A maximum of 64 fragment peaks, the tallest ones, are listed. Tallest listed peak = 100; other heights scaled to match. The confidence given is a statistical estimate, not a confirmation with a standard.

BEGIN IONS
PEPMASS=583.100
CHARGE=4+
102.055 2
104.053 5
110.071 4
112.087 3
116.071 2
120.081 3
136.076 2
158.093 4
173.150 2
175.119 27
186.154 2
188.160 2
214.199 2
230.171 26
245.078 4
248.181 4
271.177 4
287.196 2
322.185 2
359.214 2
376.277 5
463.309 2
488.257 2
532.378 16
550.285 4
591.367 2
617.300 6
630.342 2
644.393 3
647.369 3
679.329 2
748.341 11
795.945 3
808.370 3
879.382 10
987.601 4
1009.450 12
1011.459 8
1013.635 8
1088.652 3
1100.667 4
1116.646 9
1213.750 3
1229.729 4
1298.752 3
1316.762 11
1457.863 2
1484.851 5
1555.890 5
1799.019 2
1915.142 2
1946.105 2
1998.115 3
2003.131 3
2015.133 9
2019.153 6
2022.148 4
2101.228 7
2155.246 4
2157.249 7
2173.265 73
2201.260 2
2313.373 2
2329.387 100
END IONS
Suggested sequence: [TMT6plex]-GQGSAK[TMT6plex]ELSPAALEK[TMT6plex]R
Match probability: 99%
Close rivals: none
Mods: a TMT 6/10/11-plex tag on the N-terminus, a TMT 6/10/11-plex tag on K6 and a TMT 6/10/11-plex tag on K15 | Formula: C93[13C]12H180N25[15N]3O30 | Calculated monoisotopic mass: 2328.3734 Da | Matched intensity: 51% | Observed mass: 2328.371 Da | Residues whose order the peaks leave open: G3-A5, P10-A11, L13-E14
Peak annotations:
imm E	102.06
imm R-NH3	112.09
y1-NH3	158.09
y1	175.12
cleaved tag	230.17
b1	287.20
y2	532.38
b5	630.34
y3-NH3	644.39
b6	987.60
y7	1013.64
a7	1088.65
y8	1100.67
b7	1116.65
y9	1213.75
b8	1229.73
b9-H2O	1298.75
b9	1316.76
b11	1484.85
b12	1555.89
y14	1915.14
precursor	2329.39

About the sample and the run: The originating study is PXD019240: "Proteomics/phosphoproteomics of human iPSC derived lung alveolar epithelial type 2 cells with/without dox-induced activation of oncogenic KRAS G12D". Organism(s): Homo sapiens. Experimental condition: strain: iPSC line with NKX2-1 GFP and SFTPC tdTomato reporters; material: iPSC-derived alveolar epithelial type 2 cells; genotype: doxycycline-inducible KRAS G12D in AAVS1; extract: whole proteome; tmt mix: doxycycline vs vehicle. The proteins were cleaved with trypsin. These spectra were measured on Q Exactive HF-X. Charge deconvolution was applied to those fragments whose charge was readable.